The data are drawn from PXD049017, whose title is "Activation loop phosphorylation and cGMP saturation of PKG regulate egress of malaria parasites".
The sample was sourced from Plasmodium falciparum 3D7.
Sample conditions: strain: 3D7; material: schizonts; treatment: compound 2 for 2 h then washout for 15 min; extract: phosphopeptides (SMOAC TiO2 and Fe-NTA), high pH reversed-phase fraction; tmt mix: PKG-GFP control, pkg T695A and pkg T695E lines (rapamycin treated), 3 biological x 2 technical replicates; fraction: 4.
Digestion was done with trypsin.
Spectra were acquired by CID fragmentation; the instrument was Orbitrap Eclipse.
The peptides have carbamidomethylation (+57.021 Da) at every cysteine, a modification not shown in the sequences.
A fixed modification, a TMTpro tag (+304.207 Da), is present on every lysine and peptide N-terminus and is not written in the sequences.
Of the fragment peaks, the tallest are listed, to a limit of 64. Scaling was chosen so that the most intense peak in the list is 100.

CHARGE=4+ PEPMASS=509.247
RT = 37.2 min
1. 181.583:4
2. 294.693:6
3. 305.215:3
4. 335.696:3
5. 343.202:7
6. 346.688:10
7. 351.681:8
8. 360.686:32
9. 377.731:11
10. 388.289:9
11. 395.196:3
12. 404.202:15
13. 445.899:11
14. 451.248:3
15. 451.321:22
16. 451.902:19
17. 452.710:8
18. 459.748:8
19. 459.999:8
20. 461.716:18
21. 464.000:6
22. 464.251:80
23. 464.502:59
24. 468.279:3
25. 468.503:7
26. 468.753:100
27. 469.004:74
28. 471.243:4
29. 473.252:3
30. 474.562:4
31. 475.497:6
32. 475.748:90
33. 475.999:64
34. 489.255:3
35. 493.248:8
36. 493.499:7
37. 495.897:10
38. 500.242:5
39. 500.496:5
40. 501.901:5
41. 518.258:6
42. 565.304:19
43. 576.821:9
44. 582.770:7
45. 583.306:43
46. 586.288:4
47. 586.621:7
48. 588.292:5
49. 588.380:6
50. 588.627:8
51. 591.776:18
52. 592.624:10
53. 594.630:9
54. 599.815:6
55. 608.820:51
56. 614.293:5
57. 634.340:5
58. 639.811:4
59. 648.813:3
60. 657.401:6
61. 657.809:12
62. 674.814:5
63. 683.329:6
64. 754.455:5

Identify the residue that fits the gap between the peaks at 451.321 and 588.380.
It works out to 137.059, which fits histidine (H) (residue mass 137.059).

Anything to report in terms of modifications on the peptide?
Yes. Reportable: oxidation on M7 and phosphorylation on S9.

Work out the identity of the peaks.
y1 (451.321), y2 (588.380), y2^2 (294.693), y5^2 (500.242), y7^2 (614.293), y8^2 (657.809), b1 (468.279), b2 (583.306), b3^2 (360.686), b4^2 (404.202), b5^2 (461.716), b6^2 (518.258), b7^2 (591.776), y3-H3PO4 (657.401), y4-H3PO4 (754.455), y4-H3PO4^2 (377.731), y5-H3PO4^2 (451.248), y8-H3PO4^2 (608.820), b3-H2O^2 (351.681), b4-H2O^2 (395.196), b5-H2O^2 (452.710), b7-H2O^2 (582.770), b9-H3PO4^2 (674.814), parent-CH4SO^4 (493.248), cleaved tag (305.215), parent-CH4SO^4 M+1 (493.499)

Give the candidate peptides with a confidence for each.
YDHSDIM(ox)PS(ph)HK
Match confidence: firm, 99%

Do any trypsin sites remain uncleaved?
There are none.

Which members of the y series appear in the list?
y1, y2, y5, y7 and y8.

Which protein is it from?
Malaria antigen (PF3D7_1325400, Q8IE65), residues 986 to 996.

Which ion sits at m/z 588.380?
m/z 588.380 = y2; the last 2 residues (HK), charge 1+.